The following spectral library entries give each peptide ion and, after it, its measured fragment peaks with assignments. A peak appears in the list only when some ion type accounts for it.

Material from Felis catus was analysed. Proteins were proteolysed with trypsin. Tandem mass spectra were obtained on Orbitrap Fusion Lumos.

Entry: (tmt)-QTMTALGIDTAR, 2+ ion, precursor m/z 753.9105
(158.092,17.2) y1-NH3
(175.118,74.7) y1
(230.169,76.8) tag ion
(330.233,39.2) a1
(347.202,100.0) y3
(358.227,71.5) b1
(431.280,14.2) a2
(445.202,20.9) y4-NH3
(459.275,29.0) b2
(590.313,15.1) b3
(632.333,17.7) y6
(691.363,37.3) b4
(744.902,51.2) prec-H2O²⁺
(745.402,53.8) prec-H2O²⁺+i
(762.399,67.8) b5
(816.453,25.7) y8
(875.481,15.0) b6
(932.501,64.1) b7
(1048.542,23.5) y10
(1149.585,84.3) y11
(1160.613,66.0) b9
(1332.686,16.8) b11
Estimated confidence: high

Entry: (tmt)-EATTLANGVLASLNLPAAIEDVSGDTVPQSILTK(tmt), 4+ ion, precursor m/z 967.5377
(169.096,5.3) PA internal
(226.117,8.5) PQ internal
(230.169,8.8) tag ion
(240.133,11.8) PAA internal
(295.139,4.4) PQS-H2O internal
(313.149,8.7) PQS internal
(353.217,5.2) LPAA internal
(376.274,24.2) y1
(428.249,5.4) SLNL internal
(430.248,4.4) b2
(477.322,22.7) y2
(482.259,7.6) PAAIE internal
(508.320,16.3) y7²⁺
(531.295,4.8) b3
(590.406,29.4) y3
(597.285,14.4) PAAIED internal
(632.343,10.2) b4
(703.490,9.7) y4
(727.417,5.3) b5-H2O
(745.427,17.6) b5
(790.521,16.2) y5
(816.463,18.2) b6
(930.507,9.0) b7
(987.528,31.6) b8
(1015.632,100.0) y7
(1086.595,24.6) b9
(1114.702,5.5) y8
(1199.678,10.7) b10
(1270.718,5.4) b11
(1474.822,5.5) y12
Estimated confidence: high

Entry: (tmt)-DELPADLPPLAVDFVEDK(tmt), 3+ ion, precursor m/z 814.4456
(120.080,4.5) imm F
(171.113,1.7) AV internal
(183.149,4.2) LP-CO internal
(195.112,2.5) PP internal
(211.143,3.3) LP internal
(230.169,12.6) tag ion
(235.107,1.4) DF-CO internal
(263.101,1.8) DF internal
(282.180,4.8) LPA internal
(284.123,12.5) PAD internal
(286.139,2.1) AVD internal
(308.196,13.9) LPP internal
(345.196,3.6) b1
(376.275,27.0) y1
(379.233,19.2) PPLA internal
(397.207,2.5) LPAD internal
(433.207,1.6) AVDF internal
(446.242,2.3) a2
(474.238,13.6) b2
(478.301,5.5) PPLAV internal
(491.302,15.1) y2
(496.276,2.3) PLAVD internal
(540.791,4.0) y7²⁺
(559.327,5.5) a3
(569.311,1.4) b3-H2O
(587.323,40.3) b3
(593.328,18.6) PPLAVD internal
(602.333,4.0) y3-H2O
(620.344,31.6) y3
(681.377,3.1) y10²⁺
(719.412,17.8) y4
(729.904,26.0) y11²⁺
(755.413,4.7) b5
(866.480,16.8) y5
(870.438,100.0) b6
(955.531,2.8) a7
(965.510,3.0) b7-H2O
(981.507,25.9) y6
(983.522,82.0) b7
(1080.574,15.8) b8
(1133.597,1.3) y8-H2O
(1151.611,9.7) y8
(1264.695,2.9) y9
(1361.746,12.5) b11
(1458.793,2.9) y11
Estimated confidence: high